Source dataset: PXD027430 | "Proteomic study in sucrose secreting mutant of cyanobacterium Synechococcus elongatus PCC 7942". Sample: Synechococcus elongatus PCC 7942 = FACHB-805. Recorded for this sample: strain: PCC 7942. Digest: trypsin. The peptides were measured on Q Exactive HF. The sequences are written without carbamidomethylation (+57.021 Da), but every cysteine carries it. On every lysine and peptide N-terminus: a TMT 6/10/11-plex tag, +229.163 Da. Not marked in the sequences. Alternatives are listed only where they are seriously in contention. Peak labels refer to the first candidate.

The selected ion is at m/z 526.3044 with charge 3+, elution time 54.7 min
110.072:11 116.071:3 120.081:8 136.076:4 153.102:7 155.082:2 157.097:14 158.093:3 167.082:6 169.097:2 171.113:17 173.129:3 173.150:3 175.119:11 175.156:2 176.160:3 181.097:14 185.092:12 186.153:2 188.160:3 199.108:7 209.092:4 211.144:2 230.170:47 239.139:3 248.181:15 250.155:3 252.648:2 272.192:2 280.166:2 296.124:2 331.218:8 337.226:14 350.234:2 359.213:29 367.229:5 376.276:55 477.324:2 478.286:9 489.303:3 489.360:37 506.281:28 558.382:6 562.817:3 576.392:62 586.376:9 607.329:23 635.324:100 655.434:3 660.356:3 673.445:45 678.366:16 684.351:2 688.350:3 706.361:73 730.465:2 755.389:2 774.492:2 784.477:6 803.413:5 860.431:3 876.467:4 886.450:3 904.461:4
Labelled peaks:
  120.081 F immonium
  157.097 int. PS-CO
  167.082 int. PS-H2O
  169.097 int. AP
  171.113 int. PT-CO
  181.097 int. PT-H2O
  185.092 int. PS
  199.108 int. PT
  230.170 whole tag
  331.218 a1
  337.226 y4^2+
  359.213 b1
  376.276 y1
  478.286 a2
  489.360 y2
  506.281 b2
  558.382 y3-H2O
  576.392 y3
  607.329 a3
  635.324 b3
  655.434 y4-H2O
  673.445 y4
  678.366 a4
  688.350 b4-H2O
  706.361 b4
  774.492 y5
  803.413 b5
  876.467 a6
  886.450 b6-H2O
  904.461 b6
What it could be:
1. EFEAPTPSLK, 99%
Precursor mass error: -0.0 ppm; Explained intensity: 83%; Bonds covered: 9 of 9; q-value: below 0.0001; Source protein: Phycobiliprotein ApcE (apcE, P28035); Protein's organism: Synechococcus sp.; Neutral mass: 1575.891 Da; Stretches of unproven order: none